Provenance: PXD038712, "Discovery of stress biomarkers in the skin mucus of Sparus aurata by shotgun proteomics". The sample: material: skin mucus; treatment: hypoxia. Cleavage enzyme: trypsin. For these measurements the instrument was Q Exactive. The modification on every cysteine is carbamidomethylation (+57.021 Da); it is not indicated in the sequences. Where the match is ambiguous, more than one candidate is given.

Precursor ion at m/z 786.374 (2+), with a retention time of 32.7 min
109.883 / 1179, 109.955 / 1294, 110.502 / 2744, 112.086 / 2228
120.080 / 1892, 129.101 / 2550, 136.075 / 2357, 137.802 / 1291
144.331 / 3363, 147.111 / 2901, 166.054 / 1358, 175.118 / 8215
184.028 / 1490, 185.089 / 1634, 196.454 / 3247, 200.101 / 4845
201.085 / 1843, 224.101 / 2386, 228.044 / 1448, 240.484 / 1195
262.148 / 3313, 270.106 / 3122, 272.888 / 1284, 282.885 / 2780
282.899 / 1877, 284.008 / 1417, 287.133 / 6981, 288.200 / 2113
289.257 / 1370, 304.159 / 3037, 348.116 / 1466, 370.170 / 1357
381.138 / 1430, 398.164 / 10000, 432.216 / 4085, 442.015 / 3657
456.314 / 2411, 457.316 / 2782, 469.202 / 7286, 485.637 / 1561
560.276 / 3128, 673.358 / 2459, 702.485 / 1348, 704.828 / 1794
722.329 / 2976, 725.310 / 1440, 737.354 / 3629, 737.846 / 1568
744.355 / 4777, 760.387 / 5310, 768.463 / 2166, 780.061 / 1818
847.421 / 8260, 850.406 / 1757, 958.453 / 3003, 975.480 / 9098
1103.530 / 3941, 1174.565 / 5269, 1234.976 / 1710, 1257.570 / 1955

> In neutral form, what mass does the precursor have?
Take the m/z, subtract 1.00728, multiply what remains by 2, and you get 1570.733 Da.

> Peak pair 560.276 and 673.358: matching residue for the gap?
A difference of 113.082 is observed; it matches leucine or isoleucine (L/I), residue mass 113.084.

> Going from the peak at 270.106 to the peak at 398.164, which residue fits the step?
It works out to 128.058, which fits glutamine (Q) (residue mass 128.059).

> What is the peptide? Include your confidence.
(-17.03)-QSAQAQQSSLQQER
P(correct): 0.99
Not ruled out: none

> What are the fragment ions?
Imm-R-NH3 112.086, y1 175.118, int. AQ 200.101, b3 270.106, y2-NH3 287.133, y2 304.159, a4 370.170, b4-NH3 381.138, b4 398.164, y3 432.216, b5 469.202, y4 560.276, y5 673.358, y13-NH3 2+ 722.329, b7 725.310, y6 760.387, y7 847.421, y8-NH3 958.453, y8 975.480, y9 1103.530, y10 1174.565

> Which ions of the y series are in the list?
y1, y2, y3, y4, y5, y6, y7, y8, y9 and y10.

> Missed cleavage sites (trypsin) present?
No missed sites.

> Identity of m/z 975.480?
m/z 975.480 is due to y8, that is, the last 8 residues (QSSLQQER), charge 1+.

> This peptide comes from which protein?
Huntingtin-interacting protein 1-related protein (HIP1R, A0A671UVC0), residues 586 to 599.